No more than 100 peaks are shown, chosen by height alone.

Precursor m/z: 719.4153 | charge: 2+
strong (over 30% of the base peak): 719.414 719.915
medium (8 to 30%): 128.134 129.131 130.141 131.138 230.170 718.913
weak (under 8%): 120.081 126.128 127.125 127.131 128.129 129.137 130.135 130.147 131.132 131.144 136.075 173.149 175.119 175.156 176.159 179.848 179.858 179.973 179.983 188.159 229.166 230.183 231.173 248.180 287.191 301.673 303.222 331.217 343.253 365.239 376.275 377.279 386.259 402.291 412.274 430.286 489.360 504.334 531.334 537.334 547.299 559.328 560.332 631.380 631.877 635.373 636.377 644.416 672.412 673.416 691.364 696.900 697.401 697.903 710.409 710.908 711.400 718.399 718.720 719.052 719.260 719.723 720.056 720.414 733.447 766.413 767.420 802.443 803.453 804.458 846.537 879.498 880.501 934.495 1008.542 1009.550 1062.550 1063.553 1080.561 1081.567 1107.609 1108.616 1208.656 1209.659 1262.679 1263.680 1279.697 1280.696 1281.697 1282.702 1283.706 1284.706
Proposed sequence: [TMT6plex]-TVELMMQK[TMT6plex]
Reliability: 99%
Monoisotopic mass: 1436.8137 Da
Matched intensity: 85%
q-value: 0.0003
Fragment annotation: 719.41 -> parent++, 719.92 -> parent++ isotope, 130.14 -> reporter ion, 131.14 -> reporter ion, 230.17 -> whole tag, 128.13 -> reporter ion, 129.13 -> reporter ion, 126.13 -> reporter ion, 130.14 -> reporter ion, 127.13 -> reporter ion, 559.33 -> b3+, 376.28 -> y1+, 331.22 -> b1+, 672.41 -> b4+, 766.41 -> y4+, 635.37 -> y3+, 803.45 -> b5+, 430.29 -> b2+, 710.41 -> parent-H2O++, 1008.54 -> y6+, 504.33 -> y2+, 879.50 -> y5+, 1107.61 -> y7+, 934.50 -> b6+, 710.91 -> parent-H2O++ isotope, 303.22 -> a1+, 1062.55 -> b7+, 129.14 -> reporter ion, 402.29 -> a2+, 673.42 -> b4+ isotope, 560.33 -> b3+ isotope, 377.28 -> y1+ isotope, 231.17 -> whole tag isotope, 804.46 -> b5+ isotope, 1009.55 -> y6+ isotope, 1108.62 -> y7+ isotope, 127.13 -> reporter ion, 880.50 -> y5+ isotope, 767.42 -> y4+ isotope, 531.33 -> a3+, 720.41 -> parent++ 2nd isotope, 1063.55 -> b7+ isotope, 128.13 -> reporter ion, 131.13 -> reporter ion, 130.15 -> reporter ion, 636.38 -> y3+ isotope, 131.14 -> reporter ion, 644.42 -> a4+, 412.27 -> b2-H2O+

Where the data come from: The sample was taken from Oceanidesulfovibrio marinus. The sample: run type: fraction series; strain: CS1; material: cells. Proteolysis was carried out with trypsin. For these measurements the instrument was Q Exactive Plus and fragmentation was done by HCD.